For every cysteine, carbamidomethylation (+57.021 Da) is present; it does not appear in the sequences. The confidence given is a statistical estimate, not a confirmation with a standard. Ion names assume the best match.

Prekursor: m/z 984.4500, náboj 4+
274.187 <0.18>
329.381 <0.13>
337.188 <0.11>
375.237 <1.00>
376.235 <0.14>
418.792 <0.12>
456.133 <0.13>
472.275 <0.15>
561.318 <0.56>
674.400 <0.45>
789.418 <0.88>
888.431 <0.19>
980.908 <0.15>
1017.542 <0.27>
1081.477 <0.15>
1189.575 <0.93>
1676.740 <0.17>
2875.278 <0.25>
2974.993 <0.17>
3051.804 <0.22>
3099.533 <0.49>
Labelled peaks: 274.187 is y2, 375.237 is y3, 561.318 is y4, 674.400 is y5, 789.418 is y6, 1017.542 is y8, 1189.575 is y10, 1676.740 is y15
Rank 1: N(deam)LHTHHFPSPLSNNQEVSAFGEDGEGDDLDLWTVR, probability 25%; alternatively NLHTHHFPSPLSN(deam)NQEVSAFGEDGEGDDLDLWTVR, probability 10%; alternatively NLHTHHFPSPLSNN(deam)QEVSAFGEDGEGDDLDLWTVR, probability 10%; alternatively NLHTHHFPSPLSNNQ(deam)EVSAFGEDGEGDDLDLWTVR, probability 5%; alternatively something unlisted, probability 50%
The site of the modification is ambiguous.

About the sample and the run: Biological source: Homo sapiens. The sample: method: SILAC spike-in standard, Q Exactive LC-MS/MS. The protein sample was treated with trypsin for digestion. Fragmentation: HCD.